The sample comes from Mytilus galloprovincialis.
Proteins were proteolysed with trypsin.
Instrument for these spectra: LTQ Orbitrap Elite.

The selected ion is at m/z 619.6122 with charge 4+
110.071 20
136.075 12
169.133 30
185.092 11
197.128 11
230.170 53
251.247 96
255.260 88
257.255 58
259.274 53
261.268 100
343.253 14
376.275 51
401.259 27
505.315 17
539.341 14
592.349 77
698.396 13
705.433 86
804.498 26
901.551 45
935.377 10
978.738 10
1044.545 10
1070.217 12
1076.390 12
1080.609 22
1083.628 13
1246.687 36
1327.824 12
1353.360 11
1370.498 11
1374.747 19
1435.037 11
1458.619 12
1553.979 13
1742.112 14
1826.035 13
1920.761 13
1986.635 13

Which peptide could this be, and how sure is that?
(+229.16)-K(+229.16)LSESNEQISPVLSEK(+229.16)
How sure: 98%

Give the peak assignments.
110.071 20 ?
136.075 12 ?
169.133 30 ?
185.092 11 ?
197.128 11 ?
230.170 53 intact tag
251.247 96 ?
255.260 88 ?
257.255 58 ?
259.274 53 ?
261.268 100 ?
343.253 14 ?
376.275 51 y1
401.259 27 ?
505.315 17 y2
539.341 14 ?
592.349 77 y3
698.396 13 ?
705.433 86 y4
804.498 26 y5
901.551 45 y6
935.377 10 ?
978.738 10 ?
1044.545 10 ?
1070.217 12 ?
1076.390 12 ?
1080.609 22 ?
1083.628 13 ?
1246.687 36 b7
1327.824 12 ?
1353.360 11 ?
1370.498 11 ?
1374.747 19 b8
1435.037 11 ?
1458.619 12 ?
1553.979 13 ?
1742.112 14 ?
1826.035 13 ?
1920.761 13 ?
1986.635 13 ?

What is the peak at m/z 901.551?
The ion y6 accounts for m/z 901.551: the last 6 residues (PVLSEK), charge 1+.

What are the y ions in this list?
y1, y2, y3, y4, y5 and y6.